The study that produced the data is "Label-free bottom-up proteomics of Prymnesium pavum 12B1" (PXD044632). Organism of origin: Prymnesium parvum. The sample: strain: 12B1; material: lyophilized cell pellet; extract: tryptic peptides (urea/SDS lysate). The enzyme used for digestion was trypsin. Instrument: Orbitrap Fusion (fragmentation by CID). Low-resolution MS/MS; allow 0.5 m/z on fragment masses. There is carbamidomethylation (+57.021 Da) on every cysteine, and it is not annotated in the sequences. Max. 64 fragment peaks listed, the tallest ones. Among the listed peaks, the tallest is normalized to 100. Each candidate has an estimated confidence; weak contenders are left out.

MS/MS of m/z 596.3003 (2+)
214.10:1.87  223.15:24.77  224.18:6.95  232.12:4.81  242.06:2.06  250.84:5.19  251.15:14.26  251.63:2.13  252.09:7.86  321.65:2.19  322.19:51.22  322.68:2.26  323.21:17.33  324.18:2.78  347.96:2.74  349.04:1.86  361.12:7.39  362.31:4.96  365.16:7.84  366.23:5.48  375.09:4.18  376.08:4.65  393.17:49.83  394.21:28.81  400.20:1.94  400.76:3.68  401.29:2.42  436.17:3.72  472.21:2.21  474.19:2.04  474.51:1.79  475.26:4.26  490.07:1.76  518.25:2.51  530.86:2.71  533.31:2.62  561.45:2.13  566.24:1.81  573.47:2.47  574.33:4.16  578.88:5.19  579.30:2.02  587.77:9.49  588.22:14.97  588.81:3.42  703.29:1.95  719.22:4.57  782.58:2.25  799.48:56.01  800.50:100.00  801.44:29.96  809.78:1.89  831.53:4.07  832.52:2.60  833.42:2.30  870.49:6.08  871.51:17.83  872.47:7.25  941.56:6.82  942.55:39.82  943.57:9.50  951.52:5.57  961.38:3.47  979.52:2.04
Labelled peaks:
223.15: a2
232.12: y2
251.15: b2
322.19: b3
361.12: y3
365.16: a4
393.17: b4
472.21: b5-H2O
573.47: y5
588.22: precursor-NH3++
799.48: y7
831.53: b8
832.52: b8 13C
870.49: y8
941.56: y9
942.55: b9-H2O
943.57: b9-H2O 13C
Interpretation: SYAAPEVLEGR
Reliability: 0.99
Alternative assignments: none found
Modifications: none; Formula: C52H82N14O18; Calculated monoisotopic mass: 1190.5932 Da; Mass error: -6.0 ppm; Backbone bonds with an ion: 6 of 10; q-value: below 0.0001; From protein: Protein kinase domain-containing protein (AB1Y20_013284, A0AB34IL67); Order taken from the database: S1-Y2, P5-E6, V7-L8, G10-R11